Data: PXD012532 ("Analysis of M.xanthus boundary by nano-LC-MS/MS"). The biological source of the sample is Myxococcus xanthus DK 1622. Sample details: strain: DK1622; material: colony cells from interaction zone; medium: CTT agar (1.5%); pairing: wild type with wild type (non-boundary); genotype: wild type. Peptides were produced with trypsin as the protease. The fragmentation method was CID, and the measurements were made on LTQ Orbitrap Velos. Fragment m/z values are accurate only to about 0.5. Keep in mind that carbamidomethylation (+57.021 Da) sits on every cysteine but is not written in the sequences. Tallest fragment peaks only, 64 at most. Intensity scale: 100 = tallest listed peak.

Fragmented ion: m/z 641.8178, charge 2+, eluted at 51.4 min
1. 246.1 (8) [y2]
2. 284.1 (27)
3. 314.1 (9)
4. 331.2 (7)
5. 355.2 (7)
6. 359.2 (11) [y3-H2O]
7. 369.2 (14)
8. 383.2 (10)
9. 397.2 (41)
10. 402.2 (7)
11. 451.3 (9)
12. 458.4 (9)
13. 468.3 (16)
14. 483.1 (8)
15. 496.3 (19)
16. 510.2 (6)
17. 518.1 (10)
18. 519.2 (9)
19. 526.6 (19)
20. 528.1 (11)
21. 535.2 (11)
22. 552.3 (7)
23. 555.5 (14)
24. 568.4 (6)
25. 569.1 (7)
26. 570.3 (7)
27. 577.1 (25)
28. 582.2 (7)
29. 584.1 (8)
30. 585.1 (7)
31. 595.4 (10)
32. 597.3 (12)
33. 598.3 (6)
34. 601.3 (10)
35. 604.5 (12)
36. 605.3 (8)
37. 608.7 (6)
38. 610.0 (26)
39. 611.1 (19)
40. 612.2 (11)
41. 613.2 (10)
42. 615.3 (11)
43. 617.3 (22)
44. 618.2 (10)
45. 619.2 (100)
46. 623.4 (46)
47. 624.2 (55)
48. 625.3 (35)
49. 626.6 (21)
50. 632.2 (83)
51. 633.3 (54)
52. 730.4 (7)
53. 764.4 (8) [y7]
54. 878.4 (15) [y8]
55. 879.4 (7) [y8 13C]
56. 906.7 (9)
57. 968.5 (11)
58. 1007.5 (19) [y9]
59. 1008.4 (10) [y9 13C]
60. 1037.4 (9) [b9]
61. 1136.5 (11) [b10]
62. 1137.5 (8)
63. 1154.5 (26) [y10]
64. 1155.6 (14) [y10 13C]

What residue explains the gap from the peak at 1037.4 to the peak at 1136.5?
The two peaks differ by 99.1; this matches valine (V), residue mass 99.1.

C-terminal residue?
K, that is, lysine.

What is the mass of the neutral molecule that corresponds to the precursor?
Take the m/z, subtract 1.00728, multiply what remains by 2, and you get 1281.621 Da.

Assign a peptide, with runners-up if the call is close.
1) KFENMGAQMVK - near certain

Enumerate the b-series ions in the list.
b9 and b10.

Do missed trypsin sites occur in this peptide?
1, C-terminal to K1.

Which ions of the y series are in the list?
y2, y7, y8, y9 and y10.